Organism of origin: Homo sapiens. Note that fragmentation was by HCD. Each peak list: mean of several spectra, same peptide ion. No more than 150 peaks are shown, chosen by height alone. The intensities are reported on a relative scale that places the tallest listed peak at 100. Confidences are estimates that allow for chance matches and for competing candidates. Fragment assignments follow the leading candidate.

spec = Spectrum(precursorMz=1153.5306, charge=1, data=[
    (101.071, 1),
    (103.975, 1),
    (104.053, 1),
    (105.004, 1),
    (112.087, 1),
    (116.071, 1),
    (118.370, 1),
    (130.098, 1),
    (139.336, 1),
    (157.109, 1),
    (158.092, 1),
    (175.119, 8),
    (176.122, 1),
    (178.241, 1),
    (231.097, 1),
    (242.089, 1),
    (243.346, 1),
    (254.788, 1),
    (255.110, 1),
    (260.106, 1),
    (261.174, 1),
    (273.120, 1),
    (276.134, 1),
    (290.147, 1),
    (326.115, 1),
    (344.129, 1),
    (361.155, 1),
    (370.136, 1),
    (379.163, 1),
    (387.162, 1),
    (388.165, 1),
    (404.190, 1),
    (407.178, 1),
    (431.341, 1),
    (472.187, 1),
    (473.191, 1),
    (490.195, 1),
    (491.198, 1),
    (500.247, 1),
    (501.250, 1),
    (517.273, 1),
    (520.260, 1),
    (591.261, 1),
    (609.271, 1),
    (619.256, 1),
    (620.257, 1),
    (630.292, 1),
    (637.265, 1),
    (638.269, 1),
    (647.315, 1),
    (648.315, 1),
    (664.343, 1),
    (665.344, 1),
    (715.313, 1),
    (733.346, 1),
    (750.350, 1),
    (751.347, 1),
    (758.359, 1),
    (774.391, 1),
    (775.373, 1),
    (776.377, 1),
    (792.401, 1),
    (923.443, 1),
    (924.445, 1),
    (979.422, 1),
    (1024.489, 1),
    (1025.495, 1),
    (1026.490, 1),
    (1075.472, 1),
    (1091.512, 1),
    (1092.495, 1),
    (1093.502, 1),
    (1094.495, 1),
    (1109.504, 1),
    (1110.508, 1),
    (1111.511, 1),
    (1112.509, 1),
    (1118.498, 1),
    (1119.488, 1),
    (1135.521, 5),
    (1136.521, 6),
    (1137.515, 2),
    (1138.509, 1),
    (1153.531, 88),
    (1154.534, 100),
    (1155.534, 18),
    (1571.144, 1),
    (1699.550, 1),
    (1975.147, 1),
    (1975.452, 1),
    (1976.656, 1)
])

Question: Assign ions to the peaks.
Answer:
  175.12 y1 +R
  290.15 y2 +D
  404.19 y3 +N
  517.27 y4 +L
  664.34 y5 +F
  792.40 y6 +Q
  923.44 y7 +M
  1024.49 y8 +T
  231.10 b2 +ET
  490.20 b4 +MQ
  637.27 b5 +F
  750.35 b6 +L
  979.42 b8 +ND
  157.11 y1-H2O
  500.25 y4-NH3
  647.32 y5-NH3
  774.39 y6-H2O
  775.37 y6-NH3
  472.19 b4-H2O
  619.26 b5-H2O
  609.27 a5
  1135.52 precursor-H2O
  1153.53 precursor
  260.11 internal-MQ
  276.13 internal-QF
  361.16 internal-TMQ
  407.18 internal-MQF
  520.26 internal-MQFL
  101.07 immonium Q
  104.05 immonium M
  112.09 immonium R-NH3
  176.12 y1+i
  473.19 b4-H2O+i
  491.20 b4+i
  501.25 y4-NH3+i
  620.26 b5-H2O+i
  638.27 b5+i
  648.32 y5-NH3+i
  665.34 y5+i
  751.35 b6+i
  776.38 y6-NH3+i
  924.45 y7+i
  1025.50 y8+i
  1026.49 y8+2i
  1136.52 precursor-H2O+i
  1137.52 precursor-H2O+2i
  1138.51 precursor-H2O+3i
  1154.53 precursor+i
  1155.53 precursor+2i

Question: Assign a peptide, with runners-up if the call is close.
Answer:
1. ETMQFLNDR (prob. 99%)

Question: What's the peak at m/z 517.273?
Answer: Peak at m/z 517.273, assigned y4: the last 4 residues (LNDR), charge 1+.

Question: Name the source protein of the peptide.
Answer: Keratin, type I cuticular Ha1 (KRT31, Q15323), residues 58 to 66 (shared; other genes: 7).